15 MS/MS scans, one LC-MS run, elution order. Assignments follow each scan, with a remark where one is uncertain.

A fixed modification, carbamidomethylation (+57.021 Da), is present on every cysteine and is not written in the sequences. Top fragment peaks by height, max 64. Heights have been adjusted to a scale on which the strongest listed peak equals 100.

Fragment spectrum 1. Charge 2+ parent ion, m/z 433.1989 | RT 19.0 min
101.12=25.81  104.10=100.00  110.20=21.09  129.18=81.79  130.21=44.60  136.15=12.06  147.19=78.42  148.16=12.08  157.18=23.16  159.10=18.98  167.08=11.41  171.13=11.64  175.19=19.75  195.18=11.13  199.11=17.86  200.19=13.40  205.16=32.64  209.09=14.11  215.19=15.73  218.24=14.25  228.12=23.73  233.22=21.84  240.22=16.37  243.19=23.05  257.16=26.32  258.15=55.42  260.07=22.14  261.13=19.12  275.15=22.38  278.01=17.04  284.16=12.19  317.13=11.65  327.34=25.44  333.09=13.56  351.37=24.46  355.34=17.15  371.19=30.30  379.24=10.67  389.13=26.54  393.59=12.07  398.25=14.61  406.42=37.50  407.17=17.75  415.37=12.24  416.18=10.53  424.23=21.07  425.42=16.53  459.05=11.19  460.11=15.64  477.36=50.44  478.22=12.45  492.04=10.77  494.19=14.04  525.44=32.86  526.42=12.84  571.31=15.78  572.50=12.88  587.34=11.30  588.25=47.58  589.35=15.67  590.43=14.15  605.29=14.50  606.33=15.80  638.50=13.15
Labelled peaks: y1 +K (147.19); y2 +Q (275.15); y3 +M (406.42); y4 +A (477.36); y5 +Q (605.29); b3 +(fo)-TMQ (389.13); y1-H2O (129.18); b2-H2O (243.19); b3-H2O (371.19); a2 (233.22); p-H2O++ (424.23); imm M (104.10); y4 isotope (478.22)
What it could be:
1. (fo)-TMQAMQK	strong, 90%
Modified residues: formylation on the N-terminus | Theoretical neutral mass: 864.3834 Da | Cleavages seen: 5 of 6 | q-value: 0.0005

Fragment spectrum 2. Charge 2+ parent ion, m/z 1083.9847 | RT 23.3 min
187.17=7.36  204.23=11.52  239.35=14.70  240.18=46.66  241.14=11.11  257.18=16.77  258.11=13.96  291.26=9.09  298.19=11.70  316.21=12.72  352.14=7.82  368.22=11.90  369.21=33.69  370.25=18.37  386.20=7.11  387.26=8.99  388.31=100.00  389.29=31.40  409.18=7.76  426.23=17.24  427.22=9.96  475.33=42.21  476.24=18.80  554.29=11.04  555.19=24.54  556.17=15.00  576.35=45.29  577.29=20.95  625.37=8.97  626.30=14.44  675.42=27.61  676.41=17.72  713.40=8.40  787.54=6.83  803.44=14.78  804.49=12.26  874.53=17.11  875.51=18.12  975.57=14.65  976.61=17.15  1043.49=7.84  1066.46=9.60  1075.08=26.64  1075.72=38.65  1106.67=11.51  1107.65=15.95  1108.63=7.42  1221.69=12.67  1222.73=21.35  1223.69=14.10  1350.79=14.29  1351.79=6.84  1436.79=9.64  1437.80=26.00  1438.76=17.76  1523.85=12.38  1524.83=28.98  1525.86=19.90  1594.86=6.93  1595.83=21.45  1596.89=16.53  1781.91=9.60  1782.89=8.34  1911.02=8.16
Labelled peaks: y2 +GK (204.23); y3 +S (291.26); y4 +P (388.31); y5 +S (475.33); y6 +T (576.35); y7 +V (675.42); y8 +Q (803.44); y9 +A (874.53); y10 +T (975.57); y11 +M (1106.67); y12 +D (1221.69); y14 +SQ (1436.79); y15 +S (1523.85); y16 +A (1594.86); b2 +QQ (257.18); b3 +E (386.20); y2-NH3 (187.17); b2-NH3 (240.18); b3-H2O (368.22); b3-NH3 (369.21); b4-NH3 (426.23); b5-H2O (554.29); b5-NH3 (555.19); b6-H2O (625.37); b6-NH3 (626.30); b7-NH3 (713.40); b10-NH3 (1043.49); y4 isotope (389.29); y6 isotope (577.29)
What it could be:
1. QQEGEASSQDMTAQVTSPSGK selected as M+1	moderate, 75%
2. QQEGEASSQ(deam)DMTAQVTSPSGK	very weak, 10%

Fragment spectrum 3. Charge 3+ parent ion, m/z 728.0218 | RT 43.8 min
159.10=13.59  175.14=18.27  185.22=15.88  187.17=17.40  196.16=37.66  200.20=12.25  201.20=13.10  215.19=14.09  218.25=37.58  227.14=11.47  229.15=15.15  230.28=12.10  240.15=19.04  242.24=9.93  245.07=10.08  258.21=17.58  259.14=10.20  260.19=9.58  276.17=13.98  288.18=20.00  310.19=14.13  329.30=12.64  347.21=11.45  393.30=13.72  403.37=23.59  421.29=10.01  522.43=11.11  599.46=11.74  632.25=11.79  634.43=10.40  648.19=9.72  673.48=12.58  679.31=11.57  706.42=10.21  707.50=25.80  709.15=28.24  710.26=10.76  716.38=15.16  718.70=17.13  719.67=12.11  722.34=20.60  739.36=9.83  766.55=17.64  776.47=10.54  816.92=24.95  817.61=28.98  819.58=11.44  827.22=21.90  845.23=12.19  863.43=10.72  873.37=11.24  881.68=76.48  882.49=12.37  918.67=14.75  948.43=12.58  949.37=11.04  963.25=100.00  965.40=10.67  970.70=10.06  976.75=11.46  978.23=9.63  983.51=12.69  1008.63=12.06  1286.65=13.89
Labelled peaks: y2 +AK (218.25); y3 +E (347.21); y8 (948.43); y11++ +IQR (673.48); y12++ +A (709.15); y14++ +TD (816.92); y15++ +E (881.68); y16++ +Y (963.25); b2 +(fo)-TK (258.21); b3 +Y (421.29); b15++ (918.67); y2-H2O (200.20); y2-NH3 (201.20); y3-H2O (329.30); b3-H2O (403.37); b5-NH3 (634.43); b14-H2O++ (845.23); a3 (393.30); a4 (522.43); b6 or y13++ (766.55); p-H2O+++ (722.34)
What it could be:
1. (fo)-TKYETDAIQRTEELEEAK	moderate, 70%
2. TK(fo)YETDAIQRTEELEEAK	very weak, 15%
The peaks do not settle the modification site.

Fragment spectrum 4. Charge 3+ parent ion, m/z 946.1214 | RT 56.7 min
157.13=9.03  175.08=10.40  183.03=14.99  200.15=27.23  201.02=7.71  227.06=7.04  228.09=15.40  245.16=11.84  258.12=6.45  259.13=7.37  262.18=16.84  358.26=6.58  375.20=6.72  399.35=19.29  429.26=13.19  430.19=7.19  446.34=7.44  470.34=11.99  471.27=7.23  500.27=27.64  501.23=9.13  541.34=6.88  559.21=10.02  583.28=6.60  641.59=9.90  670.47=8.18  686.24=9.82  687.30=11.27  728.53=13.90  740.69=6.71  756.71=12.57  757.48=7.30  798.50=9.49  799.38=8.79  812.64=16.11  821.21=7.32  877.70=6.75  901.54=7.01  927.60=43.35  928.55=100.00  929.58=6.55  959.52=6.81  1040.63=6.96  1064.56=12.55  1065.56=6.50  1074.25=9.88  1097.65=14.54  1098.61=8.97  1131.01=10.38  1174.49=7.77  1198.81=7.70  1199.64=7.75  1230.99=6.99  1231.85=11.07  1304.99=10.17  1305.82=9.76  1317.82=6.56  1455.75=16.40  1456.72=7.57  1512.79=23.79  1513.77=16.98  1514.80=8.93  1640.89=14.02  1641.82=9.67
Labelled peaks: y1 +R (175.08); y2 +S (262.18); y3 +H (399.35); y4 +A (470.34); y5 +L (583.28); y6 +S (670.47); y7 +Q (798.50); y9 +NQ (1040.63); y10 +G (1097.65); y11 +T (1198.81); y13 +PC (1455.75); y13++ (728.53); y14 +G (1512.79); y17++ +YIQ(deam) (959.52); y20++ +LTE (1131.01); y21++ +S (1174.49); y22++ +N (1231.85); y23++ +F (1304.99); b2 +QV (228.09); b3 +F (375.20); y1-H2O (157.13); y15-H2O++ (812.64); b3-NH3 (358.26); b8-H2O (901.54); b9-H2O (1064.56); y3++ or a2 (200.15); y2-NH3 or b4++ (245.16); y10 isotope (1098.61); y13 isotope (1456.72); y14 isotope (1513.77)
What it could be:
1. QVFNSLTEYIQ(deam)GPCTGNQQSLAHSR	weak, 40%
2. QVFNSLTEYIQGPCTGNQQSLAHSR selected as M+1	very weak, 30%
3. QVFNSLTEYIQGPCTGNQQ(deam)SLAHSR	very weak, 10%
4. QVFNSLTEYIQGPCTGNQ(deam)QSLAHSR	very weak, 10%

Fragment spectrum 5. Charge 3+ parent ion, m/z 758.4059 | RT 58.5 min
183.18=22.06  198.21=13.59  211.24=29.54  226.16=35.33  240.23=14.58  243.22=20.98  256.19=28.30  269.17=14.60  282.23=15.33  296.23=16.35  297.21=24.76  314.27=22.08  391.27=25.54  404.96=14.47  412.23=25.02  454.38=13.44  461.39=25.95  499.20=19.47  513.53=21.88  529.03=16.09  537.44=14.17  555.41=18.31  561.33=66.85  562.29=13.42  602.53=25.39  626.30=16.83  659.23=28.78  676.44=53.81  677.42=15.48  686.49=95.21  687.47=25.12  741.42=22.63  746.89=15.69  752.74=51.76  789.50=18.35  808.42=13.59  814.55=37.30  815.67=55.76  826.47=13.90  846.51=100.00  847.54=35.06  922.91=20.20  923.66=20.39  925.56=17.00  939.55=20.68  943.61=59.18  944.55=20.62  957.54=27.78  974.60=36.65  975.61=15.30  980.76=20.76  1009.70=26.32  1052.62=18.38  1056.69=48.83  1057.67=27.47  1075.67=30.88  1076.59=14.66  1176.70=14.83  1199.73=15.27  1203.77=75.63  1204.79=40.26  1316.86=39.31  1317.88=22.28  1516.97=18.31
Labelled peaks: y5 (461.39); y7 +PQ (686.49); y8 +K (814.55); y9 +E (943.61); y10 +I (1056.69); y10++ (529.03); y11 +F (1203.77); y11++ (602.53); y12 +L (1316.86); y12++ (659.23); y14 +SI (1516.97); y15++ +L (815.67); y18++ +N(deam)SQ (980.76); b2 +QN (243.22); b3 +A (314.27); b9 (957.54); y9-H2O (925.56); b2-NH3 (226.16); b3-H2O (296.23); b3-NH3 (297.21); b4-NH3 (412.23); b5-NH3 (499.20); b6-H2O (626.30); b8-H2O (826.47); b9-H2O (939.55); b10-H2O (1052.62); b11-H2O (1199.73); p-H2O+++ (752.74); y7 isotope (687.47); y9 isotope (944.55); y10 isotope (1057.67); y11 isotope (1204.79); y12 isotope (1317.88)
What it could be:
1. QNAN(deam)SQLSILFIEKPQGGTVK	strong, 95%
Modified residues: deamidation on N4 | Theoretical neutral mass: 2272.2063 Da | Cleavages seen: 11 of 20

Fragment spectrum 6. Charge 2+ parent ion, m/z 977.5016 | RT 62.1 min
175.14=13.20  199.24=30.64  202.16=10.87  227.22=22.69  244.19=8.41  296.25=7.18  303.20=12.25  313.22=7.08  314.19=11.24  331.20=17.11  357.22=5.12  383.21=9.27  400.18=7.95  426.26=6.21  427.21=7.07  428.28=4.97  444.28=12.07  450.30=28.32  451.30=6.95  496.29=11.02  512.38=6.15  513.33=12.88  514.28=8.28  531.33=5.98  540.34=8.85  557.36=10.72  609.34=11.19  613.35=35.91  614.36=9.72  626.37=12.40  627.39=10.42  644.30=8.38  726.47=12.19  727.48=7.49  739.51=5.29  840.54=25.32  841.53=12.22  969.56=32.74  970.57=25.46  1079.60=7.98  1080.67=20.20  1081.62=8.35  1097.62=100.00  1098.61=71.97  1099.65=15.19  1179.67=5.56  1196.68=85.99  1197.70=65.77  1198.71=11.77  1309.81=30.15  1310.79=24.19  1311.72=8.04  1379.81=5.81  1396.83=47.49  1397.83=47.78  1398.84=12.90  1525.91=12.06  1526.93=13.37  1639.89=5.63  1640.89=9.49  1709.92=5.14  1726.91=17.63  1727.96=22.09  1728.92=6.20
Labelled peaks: y1 +R (175.14); y2 +Q (303.20); y3 +F (450.30); y4 +Y (613.35); y5 +L (726.47); y6 +N (840.54); y7 +E (969.56); y8 +Q (1097.62); y9 +V (1196.68); y10 +L (1309.81); y11 +S (1396.83); y12 +E (1525.91); y13 +N (1639.89); y14 +S (1726.91); b2 +IL (227.22); b3 +S (314.19); b4 +N (428.28); b5 +E (557.36); b6 +S (644.30); y8-H2O (1079.60); y8-NH3 (1080.67); y9-NH3 (1179.67); y11-NH3 (1379.81); y14-NH3 (1709.92); b3-H2O (296.25); b5-NH3 (540.34); b6-H2O (626.37); b7-H2O (739.51); a2 (199.24); y3 isotope (451.30); y4 isotope (614.36); y5 isotope (727.48); y6 isotope (841.53); y7 isotope (970.57); y8-NH3 isotope (1081.62); y8 isotope (1098.61); y9 isotope (1197.70); y10 isotope (1310.79); y11 isotope (1397.83); y12 isotope (1526.93); y14 isotope (1727.96)
What it could be:
1. ILSNESLVQENLYFQR selected as M+1	moderate, 75%
2. ILSNESLVQEN(deam)LYFQR	very weak, 10%
3. ILSNESLVQ(deam)ENLYFQR	very weak, 5%

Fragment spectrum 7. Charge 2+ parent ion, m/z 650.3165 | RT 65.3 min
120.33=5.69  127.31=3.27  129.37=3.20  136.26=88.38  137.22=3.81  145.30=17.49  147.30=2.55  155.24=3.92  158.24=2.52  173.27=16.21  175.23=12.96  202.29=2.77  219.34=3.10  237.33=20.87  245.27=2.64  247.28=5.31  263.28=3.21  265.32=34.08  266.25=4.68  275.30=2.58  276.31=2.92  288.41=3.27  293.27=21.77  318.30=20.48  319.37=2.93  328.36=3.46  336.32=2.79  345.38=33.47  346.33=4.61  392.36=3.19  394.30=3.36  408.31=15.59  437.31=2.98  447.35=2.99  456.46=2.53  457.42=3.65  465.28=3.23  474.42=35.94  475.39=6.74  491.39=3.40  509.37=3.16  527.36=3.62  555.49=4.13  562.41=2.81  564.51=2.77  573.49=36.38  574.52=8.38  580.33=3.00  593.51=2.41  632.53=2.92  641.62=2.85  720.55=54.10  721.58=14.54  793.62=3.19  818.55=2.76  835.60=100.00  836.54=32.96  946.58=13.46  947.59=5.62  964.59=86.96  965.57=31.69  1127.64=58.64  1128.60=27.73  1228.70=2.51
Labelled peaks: y1 +R (175.23); y2 +L (288.41); y3 +G (345.38); y4 +E (474.42); y5 +V (573.49); y6 +F (720.55); y7 +D (835.60); y8 +E (964.59); y9 +Y (1127.64); y9++ (564.51); y10 +T (1228.70); b2 +AT (173.27); b3 +Y (336.32); b4 +E (465.28); b5 +D (580.33); y1-NH3 (158.24); y3-NH3 (328.36); y4-H2O (456.46); y4-NH3 (457.42); y5-H2O (555.49); y7-NH3 (818.55); y8-H2O (946.58); b2-H2O (155.24); b3-H2O (318.30); b4-H2O (447.35); b5-H2O (562.41); a2 (145.30); a4 (437.31); p-H2O++ (641.62); imm F (120.33); imm Y (136.26); y4 isotope (475.39); y5 isotope (574.52); y6 isotope (721.58); y7 isotope (836.54); y8 isotope (965.57); y9 isotope (1128.60)
What it could be:
1. ATYEDFVEGLR	very strong, 99%
Modified residues: none | Theoretical neutral mass: 1298.6143 Da | Cleavages seen: 10 of 10 | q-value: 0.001

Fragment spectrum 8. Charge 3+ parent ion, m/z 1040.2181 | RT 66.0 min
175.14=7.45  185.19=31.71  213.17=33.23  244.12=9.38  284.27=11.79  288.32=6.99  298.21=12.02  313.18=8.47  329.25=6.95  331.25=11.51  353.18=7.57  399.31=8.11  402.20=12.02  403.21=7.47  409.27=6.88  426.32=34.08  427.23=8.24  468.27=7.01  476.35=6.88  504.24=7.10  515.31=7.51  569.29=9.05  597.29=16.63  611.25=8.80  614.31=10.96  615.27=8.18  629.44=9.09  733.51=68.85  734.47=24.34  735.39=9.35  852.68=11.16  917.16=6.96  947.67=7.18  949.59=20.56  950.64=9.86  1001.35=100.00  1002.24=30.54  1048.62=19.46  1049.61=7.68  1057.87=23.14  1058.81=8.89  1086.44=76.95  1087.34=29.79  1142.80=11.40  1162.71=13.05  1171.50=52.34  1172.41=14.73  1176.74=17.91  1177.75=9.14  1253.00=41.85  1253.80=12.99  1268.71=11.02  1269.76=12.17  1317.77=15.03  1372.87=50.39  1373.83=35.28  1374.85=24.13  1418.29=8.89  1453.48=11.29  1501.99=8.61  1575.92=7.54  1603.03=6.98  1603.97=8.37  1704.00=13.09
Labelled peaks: y1 +R (175.14); y3 +PG (329.25); y4 +P (426.32); y7 +PPL (733.51); y9 +SE (949.59); y10 +V (1048.62); y11 +K (1176.74); y13 +PV (1372.87); y14 +E (1501.99); y15 +T (1603.03); y16 +T (1704.00); y16++ (852.68); y19++ +PAE (1001.35); y20++ +L (1057.87); y21++ +G (1086.44); y22++ +I (1142.80); y23++ +G (1171.50); y24++ +Y (1253.00); y27++ +SN(deam)E (1418.29); b2 +VL (213.17); b3 +A (284.27); y4-NH3 (409.27); b4-H2O (353.18); b5-H2O (468.27); b6-H2O (597.29); b13-H2O (1268.71); b13-NH3 (1269.76); a2 (185.19); y4 isotope (427.23); y7 isotope (734.47); y9 isotope (950.64); y10 isotope (1049.61); y11 isotope (1177.75); y13 isotope (1373.83); y15 isotope (1603.97)
What it could be:
1. VLASN(deam)EYGIGLPAETTEPVKVSEPPLPPGR	moderate, 70%
2. VLASNEYGIGLPAETTEPVKVSEPPLPPGR selected as M+1	very weak, 5%

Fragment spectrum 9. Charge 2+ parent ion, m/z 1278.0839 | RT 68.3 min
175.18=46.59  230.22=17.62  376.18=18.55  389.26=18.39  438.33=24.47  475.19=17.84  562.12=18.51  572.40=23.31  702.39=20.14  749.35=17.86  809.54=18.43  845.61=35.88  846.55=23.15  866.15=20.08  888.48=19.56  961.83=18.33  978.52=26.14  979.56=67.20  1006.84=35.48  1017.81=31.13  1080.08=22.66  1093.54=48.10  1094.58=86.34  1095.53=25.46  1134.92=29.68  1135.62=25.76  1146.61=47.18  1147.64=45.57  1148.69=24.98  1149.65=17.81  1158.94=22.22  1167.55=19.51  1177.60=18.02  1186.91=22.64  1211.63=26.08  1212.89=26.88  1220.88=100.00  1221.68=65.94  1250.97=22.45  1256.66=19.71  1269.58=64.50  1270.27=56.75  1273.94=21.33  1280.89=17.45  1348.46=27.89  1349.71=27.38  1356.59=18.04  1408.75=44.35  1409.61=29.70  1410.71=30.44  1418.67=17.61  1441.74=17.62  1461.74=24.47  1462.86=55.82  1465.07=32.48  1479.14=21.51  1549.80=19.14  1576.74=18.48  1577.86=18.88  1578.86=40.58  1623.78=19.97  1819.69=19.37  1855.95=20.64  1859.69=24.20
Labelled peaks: y1 +R (175.18); y6 (749.35); y12 (1349.71); y13 +L (1462.86); y14 +D (1577.86); y16 +YD (1855.95); y21++ (1220.88); b8 (978.52); b9 +D (1093.54); b12 +LSD (1408.75); y21-H2O++ (1211.63); b4-H2O (438.33); b7-H2O or b15-H2O++ (845.61); b12 isotope (1409.61)
What it could be:
1. DALRDEYDDLSDLN(deam)AVQMESVR	very weak, 15%
2. DALRDEYDDLSDLNAVQ(deam)MESVR	very weak, 10%
The peaks do not settle the modification site.

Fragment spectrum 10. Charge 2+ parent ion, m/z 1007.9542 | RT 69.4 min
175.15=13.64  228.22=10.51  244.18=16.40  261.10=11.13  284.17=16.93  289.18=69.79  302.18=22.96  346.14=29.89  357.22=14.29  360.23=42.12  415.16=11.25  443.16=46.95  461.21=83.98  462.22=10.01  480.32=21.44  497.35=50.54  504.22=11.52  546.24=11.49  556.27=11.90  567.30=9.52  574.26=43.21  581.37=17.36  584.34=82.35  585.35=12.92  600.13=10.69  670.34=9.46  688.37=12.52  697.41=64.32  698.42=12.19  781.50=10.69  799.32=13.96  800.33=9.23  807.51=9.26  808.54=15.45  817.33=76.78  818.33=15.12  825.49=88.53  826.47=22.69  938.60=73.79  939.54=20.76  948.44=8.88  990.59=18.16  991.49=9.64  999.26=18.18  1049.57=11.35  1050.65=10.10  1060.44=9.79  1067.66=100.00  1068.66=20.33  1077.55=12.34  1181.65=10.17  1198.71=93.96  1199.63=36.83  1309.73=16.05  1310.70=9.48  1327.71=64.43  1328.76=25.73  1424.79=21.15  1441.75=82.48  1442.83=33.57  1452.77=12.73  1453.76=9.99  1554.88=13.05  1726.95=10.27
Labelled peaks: y1 +R (175.15); y3 +AN (360.23); y4 +H (497.35); y5 +S (584.34); y6 +L (697.41); y7 +Q (825.49); y8 +I (938.60); y9 +E (1067.66); y10 +M (1198.71); y10++ (600.13); y11 +E (1327.71); y12 +N (1441.75); y13 +L (1554.88); y15 +GD (1726.95); b3 +(fo)-MEG (346.14); b4 +D (461.21); b5 +L (574.26); b6 +N (688.37); b7 +E (817.33); b8 +M (948.44); b9 +E (1077.55); y4-NH3 (480.32); y5-NH3 (567.30); y7-H2O (807.51); y7-NH3 (808.54); y9-H2O (1049.57); y10-NH3 (1181.65); y11-H2O (1309.73); y12-NH3 (1424.79); b4-H2O (443.16); b5-H2O (556.27); b6-H2O (670.34); b7-H2O (799.32); b9-NH3 (1060.44); a2 (261.10); a5 (546.24); y2 or b2 (289.18); p-H2O++ (999.26); b4 isotope (462.22); y5 isotope (585.35); y6 isotope (698.42); b7 isotope (818.33); y7 isotope (826.47); y8 isotope (939.54); y9 isotope (1068.66); y10 isotope (1199.63); y11 isotope (1328.76); y12 isotope (1442.83)
What it could be:
1. (fo)-MEGDLNEMEIQLSHANR	weak, 45%

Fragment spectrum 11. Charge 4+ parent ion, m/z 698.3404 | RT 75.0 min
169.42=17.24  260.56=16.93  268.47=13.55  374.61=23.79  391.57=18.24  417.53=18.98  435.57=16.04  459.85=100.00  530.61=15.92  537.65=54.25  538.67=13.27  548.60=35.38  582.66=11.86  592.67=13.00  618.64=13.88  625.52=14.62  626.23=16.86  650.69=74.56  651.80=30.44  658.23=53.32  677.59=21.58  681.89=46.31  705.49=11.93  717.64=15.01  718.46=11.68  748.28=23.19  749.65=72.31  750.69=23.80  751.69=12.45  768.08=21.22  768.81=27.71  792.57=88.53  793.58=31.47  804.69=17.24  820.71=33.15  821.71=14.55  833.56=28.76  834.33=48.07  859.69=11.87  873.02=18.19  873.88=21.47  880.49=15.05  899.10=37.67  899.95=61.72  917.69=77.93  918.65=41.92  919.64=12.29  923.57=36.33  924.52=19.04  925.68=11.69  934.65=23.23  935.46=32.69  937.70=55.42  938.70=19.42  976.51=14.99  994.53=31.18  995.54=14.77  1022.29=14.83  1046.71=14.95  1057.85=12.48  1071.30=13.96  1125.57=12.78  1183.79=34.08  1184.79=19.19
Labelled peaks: y2 +LK (260.56); y3 +N (374.61); y4 +Y (537.65); y5 +L (650.69); y6 +V (749.65); y7 +A (820.71); y8 +P (917.69); y9 +E (1046.71); y10 +H (1183.79); y10++ (592.67); y12++ +HL (717.64); y13++ +T (768.08); y14++ +M (833.56); y15++ +M (899.10); y16++ +A (934.65); y18++ +DM (1057.85); b3 +(fo)-YDK (435.57); b4 +I (548.60); b5 +E (677.59); b6 +D (792.57); b7 +M (923.57); b8 +A (994.53); b9 +M (1125.57); b12++ +MTH (748.28); b13++ +L (804.69); b14++ +H (873.02); b14+++ (582.66); b15++ +E (937.70); b18++ +PAV (1071.30); b8-H2O (976.51); y4 isotope (538.67); y5 isotope (651.80); y6 isotope (750.69); b6 isotope (793.58); y7 isotope (821.71); y8 isotope (918.65); b7 isotope (924.52); b8 isotope (995.54); y10 isotope (1184.79)
What it could be:
1. (fo)-YDKIEDMAMMTHLHEPAVLYNLK	strong, 85%
Modified residues: formylation on the N-terminus | Theoretical neutral mass: 2789.3227 Da | Cleavages seen: 19 of 22

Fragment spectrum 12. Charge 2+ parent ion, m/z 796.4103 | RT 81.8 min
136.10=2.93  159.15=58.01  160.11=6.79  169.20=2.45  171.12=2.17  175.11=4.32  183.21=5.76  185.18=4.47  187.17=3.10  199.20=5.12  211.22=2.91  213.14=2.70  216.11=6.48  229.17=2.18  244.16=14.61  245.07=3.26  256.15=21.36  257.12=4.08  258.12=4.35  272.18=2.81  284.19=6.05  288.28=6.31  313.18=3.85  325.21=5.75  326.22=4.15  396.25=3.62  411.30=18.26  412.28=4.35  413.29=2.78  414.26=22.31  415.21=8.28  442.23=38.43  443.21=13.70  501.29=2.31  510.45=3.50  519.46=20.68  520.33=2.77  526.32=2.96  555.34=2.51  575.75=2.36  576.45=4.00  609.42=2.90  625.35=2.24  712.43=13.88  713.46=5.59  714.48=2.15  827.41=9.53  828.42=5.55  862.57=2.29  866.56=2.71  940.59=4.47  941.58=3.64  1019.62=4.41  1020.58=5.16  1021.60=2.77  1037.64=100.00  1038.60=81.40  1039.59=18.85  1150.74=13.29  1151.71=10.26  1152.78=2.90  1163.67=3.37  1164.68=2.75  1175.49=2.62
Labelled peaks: y1 +R (175.11); y3 +HV (411.30); y4 +D (526.32); y5 +V (625.35); y6 +S (712.43); y7 +D (827.41); y8 +L (940.59); y9 +P (1037.64); y9++ (519.46); y10 +I (1150.74); b2 +(fo)-GI (199.20); b3 +G (256.15); b4 +W (442.23); b5 +I (555.34); y9-H2O (1019.62); y9-NH3 (1020.58); b8-H2O (862.57); b11-H2O (1163.67); a2 (171.12); a4 or y7++ (414.26); imm W (159.15); y3 isotope (412.28); b4 isotope (443.21); y6 isotope (713.46); y7 isotope (828.42); y9-NH3 isotope (1021.60); y9 isotope (1038.60); y10 isotope (1151.71); b11-H2O isotope (1164.68)
What it could be:
1. (fo)-GIGWIPLDSVDHVR	strong, 90%
Modified residues: formylation on the N-terminus | Theoretical neutral mass: 1590.8154 Da | Cleavages seen: 11 of 13 | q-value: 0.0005

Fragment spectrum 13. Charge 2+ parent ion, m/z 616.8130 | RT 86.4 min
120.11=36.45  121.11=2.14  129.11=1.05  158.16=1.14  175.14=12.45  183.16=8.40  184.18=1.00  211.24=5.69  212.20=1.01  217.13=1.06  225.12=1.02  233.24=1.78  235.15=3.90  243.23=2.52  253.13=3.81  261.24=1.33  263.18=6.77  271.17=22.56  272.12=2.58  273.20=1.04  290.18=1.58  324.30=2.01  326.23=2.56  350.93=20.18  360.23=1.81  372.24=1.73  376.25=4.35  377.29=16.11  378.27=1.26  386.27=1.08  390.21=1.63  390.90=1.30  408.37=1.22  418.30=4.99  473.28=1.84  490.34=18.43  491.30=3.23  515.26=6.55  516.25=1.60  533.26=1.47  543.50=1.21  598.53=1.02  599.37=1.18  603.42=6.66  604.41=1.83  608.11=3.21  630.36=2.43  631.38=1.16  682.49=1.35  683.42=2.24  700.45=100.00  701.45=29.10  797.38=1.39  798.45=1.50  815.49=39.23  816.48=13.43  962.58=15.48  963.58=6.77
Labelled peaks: y1 +R (175.14); y3 +SD (377.29); y4 +I (490.34); y5 +I (603.42); y6 +P (700.45); y6++ (350.93); y7 +D (815.49); y8 +F (962.58); b2 +(fo)-EL (271.17); b3 +F (418.30); b5 +DP (630.36); y6-NH3 (683.42); b2-H2O (253.13); b4-H2O (515.26); a2 (243.23); p-H2O++ (608.11); imm F (120.11); y3 isotope (378.27); y4 isotope (491.30); b4-H2O isotope (516.25); y5 isotope (604.41); b5 isotope (631.38); y6 isotope (701.45); y7 isotope (816.48); y8 isotope (963.58)
What it could be:
1. (fo)-ELFDPIISDR	strong, 85%
Modified residues: formylation on the N-terminus | Theoretical neutral mass: 1231.6085 Da | Cleavages seen: 7 of 9 | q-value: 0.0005

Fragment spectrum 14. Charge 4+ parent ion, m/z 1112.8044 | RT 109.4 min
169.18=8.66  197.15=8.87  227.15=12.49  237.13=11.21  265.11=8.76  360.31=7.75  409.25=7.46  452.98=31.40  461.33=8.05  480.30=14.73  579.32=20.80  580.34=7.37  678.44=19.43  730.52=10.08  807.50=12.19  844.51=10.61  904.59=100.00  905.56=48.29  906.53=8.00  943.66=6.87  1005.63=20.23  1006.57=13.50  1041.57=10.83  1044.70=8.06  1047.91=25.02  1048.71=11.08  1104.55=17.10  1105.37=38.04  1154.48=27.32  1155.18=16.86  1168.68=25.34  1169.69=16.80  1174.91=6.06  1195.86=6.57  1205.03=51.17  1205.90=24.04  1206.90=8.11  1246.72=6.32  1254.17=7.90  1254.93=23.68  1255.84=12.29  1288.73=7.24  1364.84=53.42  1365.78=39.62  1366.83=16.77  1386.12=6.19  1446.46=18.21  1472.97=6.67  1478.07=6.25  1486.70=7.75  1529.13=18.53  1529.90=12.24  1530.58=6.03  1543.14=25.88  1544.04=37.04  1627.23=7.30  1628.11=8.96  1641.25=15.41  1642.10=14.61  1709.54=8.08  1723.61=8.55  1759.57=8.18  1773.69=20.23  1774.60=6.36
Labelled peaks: none made
What it could be: no confident match

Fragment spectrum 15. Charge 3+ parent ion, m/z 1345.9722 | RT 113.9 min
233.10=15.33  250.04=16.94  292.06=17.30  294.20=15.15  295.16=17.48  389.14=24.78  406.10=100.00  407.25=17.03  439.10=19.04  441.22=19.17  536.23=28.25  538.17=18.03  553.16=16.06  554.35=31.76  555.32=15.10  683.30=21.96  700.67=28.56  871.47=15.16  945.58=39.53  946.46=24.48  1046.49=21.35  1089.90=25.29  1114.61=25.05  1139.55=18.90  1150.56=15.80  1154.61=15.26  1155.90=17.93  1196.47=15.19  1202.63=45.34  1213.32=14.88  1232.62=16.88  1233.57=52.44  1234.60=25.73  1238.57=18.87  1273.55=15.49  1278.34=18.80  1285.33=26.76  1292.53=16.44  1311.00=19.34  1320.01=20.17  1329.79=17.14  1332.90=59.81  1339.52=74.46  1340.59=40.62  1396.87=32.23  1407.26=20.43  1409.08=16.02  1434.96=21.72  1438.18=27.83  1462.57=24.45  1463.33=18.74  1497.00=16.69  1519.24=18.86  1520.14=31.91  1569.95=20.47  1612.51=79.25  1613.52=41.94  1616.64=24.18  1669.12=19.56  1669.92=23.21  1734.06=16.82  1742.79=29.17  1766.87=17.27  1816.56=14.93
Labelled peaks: none made
What it could be: unidentified

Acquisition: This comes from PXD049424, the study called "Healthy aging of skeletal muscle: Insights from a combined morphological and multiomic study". Species of origin: Homo sapiens. Protease for the digest: trypsin. Setup: Orbitrap Fusion Lumos, HCD. Fragment tolerance: 0.5 m/z.